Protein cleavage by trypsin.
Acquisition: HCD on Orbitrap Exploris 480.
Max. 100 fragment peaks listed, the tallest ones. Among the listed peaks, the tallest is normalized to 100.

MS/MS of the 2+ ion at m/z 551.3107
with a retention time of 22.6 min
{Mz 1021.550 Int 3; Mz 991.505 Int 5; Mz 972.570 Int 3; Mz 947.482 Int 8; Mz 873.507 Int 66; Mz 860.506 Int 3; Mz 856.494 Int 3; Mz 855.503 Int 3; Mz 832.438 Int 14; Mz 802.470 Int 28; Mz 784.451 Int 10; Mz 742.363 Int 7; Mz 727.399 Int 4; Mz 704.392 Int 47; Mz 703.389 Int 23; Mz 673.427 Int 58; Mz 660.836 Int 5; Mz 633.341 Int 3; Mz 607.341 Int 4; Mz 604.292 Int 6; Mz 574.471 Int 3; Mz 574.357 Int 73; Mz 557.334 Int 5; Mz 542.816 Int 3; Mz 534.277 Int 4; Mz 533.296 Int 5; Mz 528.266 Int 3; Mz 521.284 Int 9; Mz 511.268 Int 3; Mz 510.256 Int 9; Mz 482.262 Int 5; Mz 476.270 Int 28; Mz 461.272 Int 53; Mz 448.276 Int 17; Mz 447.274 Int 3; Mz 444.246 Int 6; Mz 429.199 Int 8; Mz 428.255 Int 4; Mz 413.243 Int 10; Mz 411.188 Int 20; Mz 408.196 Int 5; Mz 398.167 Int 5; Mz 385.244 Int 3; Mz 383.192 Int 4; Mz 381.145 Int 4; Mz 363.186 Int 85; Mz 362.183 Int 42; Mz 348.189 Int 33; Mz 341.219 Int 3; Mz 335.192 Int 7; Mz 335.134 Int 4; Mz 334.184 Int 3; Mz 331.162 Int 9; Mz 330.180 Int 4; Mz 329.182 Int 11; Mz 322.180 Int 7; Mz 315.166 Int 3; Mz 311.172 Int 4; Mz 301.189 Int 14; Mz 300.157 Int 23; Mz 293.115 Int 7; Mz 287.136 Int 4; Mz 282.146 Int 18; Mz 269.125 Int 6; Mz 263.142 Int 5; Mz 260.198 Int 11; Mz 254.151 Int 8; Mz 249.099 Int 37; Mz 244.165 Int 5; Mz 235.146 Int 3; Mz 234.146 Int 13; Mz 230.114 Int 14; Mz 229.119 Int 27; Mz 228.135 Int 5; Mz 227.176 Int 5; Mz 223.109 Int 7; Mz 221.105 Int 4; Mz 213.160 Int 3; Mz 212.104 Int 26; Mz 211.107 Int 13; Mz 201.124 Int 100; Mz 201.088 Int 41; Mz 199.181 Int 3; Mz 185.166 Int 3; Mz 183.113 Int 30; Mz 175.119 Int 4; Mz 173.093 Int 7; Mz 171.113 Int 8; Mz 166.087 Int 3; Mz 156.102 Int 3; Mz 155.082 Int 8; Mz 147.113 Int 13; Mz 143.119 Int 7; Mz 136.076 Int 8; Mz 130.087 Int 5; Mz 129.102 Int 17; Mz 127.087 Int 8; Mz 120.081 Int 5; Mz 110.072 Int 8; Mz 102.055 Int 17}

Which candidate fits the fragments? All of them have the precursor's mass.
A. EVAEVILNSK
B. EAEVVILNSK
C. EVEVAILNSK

(A)
b and y ions matched: 13 for A, 10 for B and 9 for C.

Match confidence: 0.99
Fragment matches: [(147.113, "y1+"), (234.146, "y2+"), (348.189, "y3+"), (461.272, "y4+"), (574.357, "y5+"), (673.427, "y6+"), (802.470, "y7+"), (873.507, "y8+"), (972.570, "y9+"), (229.119, "b2+"), (300.157, "b3+"), (429.199, "b4+"), (528.266, "b5+"), (129.102, "y1-H2O+"), (130.087, "y1-NH3+"), (330.180, "y3-H2O+"), (331.162, "y3-NH3+"), (444.246, "y4-NH3+"), (557.334, "y5-NH3+"), (784.451, "y7-H2O+"), (855.503, "y8-H2O+"), (428.255, "y8-H2O++"), (211.107, "b2-H2O+"), (282.146, "b3-H2O+"), (411.188, "b4-H2O+"), (510.256, "b5-H2O+"), (102.055, "a1+"), (201.124, "a2+"), (143.119, "int(VA-CO)"), (171.113, "int(VA)"), (173.093, "int(AE-CO)"), (185.166, "int(VI-CO)"), (199.181, "int(IL-CO)"), (201.088, "int(AE)"), (213.160, "int(VI)"), (227.176, "int(IL)"), (228.135, "int(LN)"), (315.166, "int(LNS)"), (341.219, "int(ILN)"), (413.243, "int(AEVI)")]